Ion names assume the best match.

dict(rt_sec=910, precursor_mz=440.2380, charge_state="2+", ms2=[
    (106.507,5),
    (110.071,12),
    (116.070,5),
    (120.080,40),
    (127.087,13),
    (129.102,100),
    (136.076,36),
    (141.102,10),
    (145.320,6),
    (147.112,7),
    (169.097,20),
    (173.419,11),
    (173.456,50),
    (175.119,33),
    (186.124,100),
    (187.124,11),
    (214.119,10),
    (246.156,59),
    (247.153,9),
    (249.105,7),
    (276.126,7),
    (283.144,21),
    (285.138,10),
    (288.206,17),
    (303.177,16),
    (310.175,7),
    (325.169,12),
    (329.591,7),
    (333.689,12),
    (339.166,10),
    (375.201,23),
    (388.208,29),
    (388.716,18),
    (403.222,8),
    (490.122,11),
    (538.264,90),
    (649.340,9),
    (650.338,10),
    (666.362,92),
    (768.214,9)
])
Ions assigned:
175.119  y1 +R
246.156  y2 +A
375.201  y3 +E
538.264  y4 +Y
666.362  y5 +K
333.689  y5++
214.119  b2 +NV
649.340  y5-NH3
325.169  y5-NH3++
186.124  a2
136.076  imm Y
187.124  a2 isotope
Likeliest peptide: NVKYEAR
Match confidence: near certain
PTMs: none
Chemical formula: C38H62N12O12
Calculated mass: 878.4610 Da
Mass error: +0.5 ppm
Share of listed intensity explained: 51%
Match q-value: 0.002
Protein: Outer membrane protein, OMP85 family (HMPREF0397_1768, D5REY3)
Measured neutral mass: 878.461 Da
Order taken from the database: N1-V2

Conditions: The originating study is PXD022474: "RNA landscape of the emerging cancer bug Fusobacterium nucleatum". The material is from Fusobacterium nucleatum subsp. nucleatum ATCC 23726. Sample details: strain: ATCC 23726. The digestion used trypsin. The spectra come from Orbitrap Fusion, and fragmentation was by HCD.